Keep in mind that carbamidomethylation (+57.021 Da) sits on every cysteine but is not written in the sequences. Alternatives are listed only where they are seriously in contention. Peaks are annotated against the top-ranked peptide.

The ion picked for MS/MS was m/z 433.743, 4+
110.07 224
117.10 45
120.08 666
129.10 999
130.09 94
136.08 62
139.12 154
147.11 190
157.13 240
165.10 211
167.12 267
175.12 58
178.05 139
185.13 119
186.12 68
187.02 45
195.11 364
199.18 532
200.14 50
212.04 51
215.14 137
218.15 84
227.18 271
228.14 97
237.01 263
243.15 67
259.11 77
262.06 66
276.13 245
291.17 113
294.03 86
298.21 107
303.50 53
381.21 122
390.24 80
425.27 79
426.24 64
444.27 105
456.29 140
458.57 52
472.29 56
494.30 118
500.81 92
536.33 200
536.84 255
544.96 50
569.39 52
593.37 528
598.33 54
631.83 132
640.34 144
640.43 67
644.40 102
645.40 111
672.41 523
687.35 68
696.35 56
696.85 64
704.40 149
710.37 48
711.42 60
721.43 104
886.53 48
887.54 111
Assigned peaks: 110.07 = Imm-H, 129.10 = y1-H2O, 130.09 = y1-NH3, 147.11 = y1, 186.12 = y2-H2O, 291.17 = y3, 390.24 = y4, 544.96 = y15^3, 598.33 = y6, 631.83 = y12^2, 687.35 = y13-H2O^2, 696.35 = y13^2, 696.85 = y13^2+i, 711.42 = y7
Proposed sequence: VKLEN(deam)GHEILAHVSGK, probability 0.85
Modified residues: deamidation on N5 | Formula: C76H126N22O24 | Theoretical neutral mass: 1730.9315 Da | Share of listed intensity explained: 22% | Cleavages seen: 8 of 15 | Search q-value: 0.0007 | Source protein: Translation initiation factor IF-1 (infA, A0ABT6T9C3) | Location: 24-39 | Precursor neutral mass: 1730.943 Da

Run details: Organism of origin: Cohnella sp. Experimental condition: strain: 56 VKM B-36720; genome: JAZDQE000000000; material: culture supernatant (secretome); extract: in-gel tryptic digest. The enzyme used for digestion was trypsin. Instrument: Q Exactive HF, HCD.